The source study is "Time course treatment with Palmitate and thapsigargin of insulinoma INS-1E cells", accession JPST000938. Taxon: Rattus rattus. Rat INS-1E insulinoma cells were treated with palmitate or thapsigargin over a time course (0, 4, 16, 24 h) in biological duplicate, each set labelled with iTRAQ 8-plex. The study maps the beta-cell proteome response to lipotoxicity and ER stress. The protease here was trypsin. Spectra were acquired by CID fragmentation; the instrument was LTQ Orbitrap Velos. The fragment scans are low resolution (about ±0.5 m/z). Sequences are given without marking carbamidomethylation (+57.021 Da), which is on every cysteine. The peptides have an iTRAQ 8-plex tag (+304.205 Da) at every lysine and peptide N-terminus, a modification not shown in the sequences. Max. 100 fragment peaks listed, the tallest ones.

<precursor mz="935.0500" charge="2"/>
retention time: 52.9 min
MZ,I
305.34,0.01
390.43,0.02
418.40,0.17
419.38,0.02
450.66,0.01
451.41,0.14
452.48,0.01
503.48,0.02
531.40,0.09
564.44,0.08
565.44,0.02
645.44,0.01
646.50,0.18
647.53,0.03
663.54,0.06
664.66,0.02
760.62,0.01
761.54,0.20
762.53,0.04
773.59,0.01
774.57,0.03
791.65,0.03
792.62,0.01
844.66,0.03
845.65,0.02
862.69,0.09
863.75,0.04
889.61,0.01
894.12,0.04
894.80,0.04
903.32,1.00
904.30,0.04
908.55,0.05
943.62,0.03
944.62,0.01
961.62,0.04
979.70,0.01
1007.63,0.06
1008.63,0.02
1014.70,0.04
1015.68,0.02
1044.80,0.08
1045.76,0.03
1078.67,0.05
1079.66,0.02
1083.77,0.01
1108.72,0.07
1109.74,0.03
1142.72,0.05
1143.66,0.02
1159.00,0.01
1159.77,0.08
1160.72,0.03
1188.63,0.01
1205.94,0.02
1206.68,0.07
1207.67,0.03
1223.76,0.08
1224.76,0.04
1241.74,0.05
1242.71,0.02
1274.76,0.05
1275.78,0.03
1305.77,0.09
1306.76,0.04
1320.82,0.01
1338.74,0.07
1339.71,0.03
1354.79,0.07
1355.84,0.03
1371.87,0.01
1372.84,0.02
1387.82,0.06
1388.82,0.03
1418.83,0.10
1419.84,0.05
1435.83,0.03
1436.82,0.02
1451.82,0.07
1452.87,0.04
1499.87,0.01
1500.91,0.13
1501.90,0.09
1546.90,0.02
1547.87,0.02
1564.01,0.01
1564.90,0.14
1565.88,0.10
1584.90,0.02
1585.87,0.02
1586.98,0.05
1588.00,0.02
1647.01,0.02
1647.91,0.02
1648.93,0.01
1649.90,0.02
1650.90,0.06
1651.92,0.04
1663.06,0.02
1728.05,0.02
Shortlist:
* LIDDM(ox)VAQVLK [99%]
Modified residues: oxidation on M5 | Chemical formula: C69[13C]14H145N19[15N]2O24S | Mass error: -2.6 ppm | Matched intensity: 45% | Backbone bonds with an ion: 10 of 10 | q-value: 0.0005 | Neutral mass: 1868.085 Da | Residues whose order the peaks leave open: none
Peak labels: 761.54: b4, 646.50: b3, 418.40: b1, 451.41: y1, 1418.83: b10, 531.40: b2, 862.69: y5, 1305.77: b9, 564.44: y2, 1223.76: y8, 1108.72: y7, 1338.74: y9, 1206.68: b8, 1451.82: y10, 1007.63: b6, 663.54: y3, 908.55: b5, 1419.84: b10 13C, 1078.67: b7, 961.62: y6, 1224.76: y8 13C, 1452.87: y10 13C, 762.53: b4 13C, 1306.76: b9 13C, 863.75: y5 13C, 791.65: y4, 1109.74: y7 13C, 1339.71: y9 13C, 647.53: b3 13C, 844.66: y5-H2O, 774.57: y4-NH3, 1207.67: b8 13C, 419.38: b1 13C, 390.43: a1, 1079.66: b7 13C, 565.44: y2 13C, 1008.63: b6 13C, 664.66: y3 13C, 452.48: y1 13C, 792.62: y4 13C